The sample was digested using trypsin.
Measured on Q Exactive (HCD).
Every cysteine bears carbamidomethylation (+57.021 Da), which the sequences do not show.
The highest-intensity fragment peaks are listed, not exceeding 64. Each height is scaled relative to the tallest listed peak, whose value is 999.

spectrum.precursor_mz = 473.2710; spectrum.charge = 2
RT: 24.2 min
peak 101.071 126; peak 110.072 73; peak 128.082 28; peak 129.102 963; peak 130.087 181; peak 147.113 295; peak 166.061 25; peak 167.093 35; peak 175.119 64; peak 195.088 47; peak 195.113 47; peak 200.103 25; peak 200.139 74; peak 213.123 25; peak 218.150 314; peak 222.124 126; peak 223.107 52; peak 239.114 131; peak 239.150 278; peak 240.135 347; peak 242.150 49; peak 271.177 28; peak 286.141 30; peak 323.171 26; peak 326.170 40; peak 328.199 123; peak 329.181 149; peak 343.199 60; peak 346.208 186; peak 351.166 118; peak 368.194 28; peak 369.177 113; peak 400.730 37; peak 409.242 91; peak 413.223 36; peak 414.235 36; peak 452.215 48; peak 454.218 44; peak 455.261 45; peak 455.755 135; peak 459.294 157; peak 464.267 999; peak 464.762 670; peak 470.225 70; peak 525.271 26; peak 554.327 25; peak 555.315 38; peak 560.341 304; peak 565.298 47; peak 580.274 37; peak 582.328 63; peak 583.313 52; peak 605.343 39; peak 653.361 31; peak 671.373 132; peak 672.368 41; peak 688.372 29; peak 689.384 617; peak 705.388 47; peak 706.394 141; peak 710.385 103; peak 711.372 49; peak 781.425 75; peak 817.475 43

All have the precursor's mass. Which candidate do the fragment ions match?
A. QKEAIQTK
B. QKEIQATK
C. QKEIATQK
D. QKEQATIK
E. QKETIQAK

(E)

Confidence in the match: confident
Fragment matches: a1 101.07; y1-H2O 129.10; y1-NH3 130.09; y1 147.11; internal QA 200.10; y2-H2O 200.14; y2 218.15; b2-H2O 239.15; b2-NH3 240.14; internal IQ 242.15; y3-H2O 328.20; y3-NH3 329.18; internal TIQ 343.20; y3 346.21; b3-H2O 368.19; b3-NH3 369.18; y7-NH3^2 400.73; y7^2 409.24; internal TIQA 414.24; y4 459.29; parent-H2O^2 464.27; parent-NH3^2 464.76; b4-NH3 470.23; y5 560.34; b5-H2O 582.33; b5-NH3 583.31; y6-H2O 671.37; y6 689.38; b6-H2O 710.39; b6-NH3 711.37; b7-H2O 781.43; y7 817.48